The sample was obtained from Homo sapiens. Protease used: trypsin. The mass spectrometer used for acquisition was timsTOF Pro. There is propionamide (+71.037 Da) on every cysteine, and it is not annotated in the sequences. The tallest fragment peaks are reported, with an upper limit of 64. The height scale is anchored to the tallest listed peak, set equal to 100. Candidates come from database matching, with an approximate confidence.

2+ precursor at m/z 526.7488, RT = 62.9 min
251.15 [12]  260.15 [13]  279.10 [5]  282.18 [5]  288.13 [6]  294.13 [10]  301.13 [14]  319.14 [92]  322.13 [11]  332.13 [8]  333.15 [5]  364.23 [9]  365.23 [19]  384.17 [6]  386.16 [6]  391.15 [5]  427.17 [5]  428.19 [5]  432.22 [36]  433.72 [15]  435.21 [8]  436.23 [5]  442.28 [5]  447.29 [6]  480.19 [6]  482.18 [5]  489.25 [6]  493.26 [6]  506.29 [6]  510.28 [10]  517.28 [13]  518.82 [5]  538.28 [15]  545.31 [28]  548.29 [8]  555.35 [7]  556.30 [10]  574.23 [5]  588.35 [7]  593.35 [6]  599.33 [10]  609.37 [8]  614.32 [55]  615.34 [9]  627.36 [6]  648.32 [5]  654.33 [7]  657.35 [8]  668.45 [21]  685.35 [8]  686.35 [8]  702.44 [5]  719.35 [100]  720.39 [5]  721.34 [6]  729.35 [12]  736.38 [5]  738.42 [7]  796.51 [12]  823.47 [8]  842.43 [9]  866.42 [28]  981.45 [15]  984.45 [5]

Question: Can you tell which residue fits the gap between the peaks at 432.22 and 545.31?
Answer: Subtraction gives 113.09, which matches the residue mass of leucine or isoleucine (L/I) (113.08).

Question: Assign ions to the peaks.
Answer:
719.35	y5
319.14	y2
432.22	y3
545.31	y4
866.42	y6
433.72	y6 2+
538.28	int. CIIH
981.45	y7
364.23	int. IIH
548.29	int. FCII

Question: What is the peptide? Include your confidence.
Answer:
  ADFCIIHY (prob. 0.99)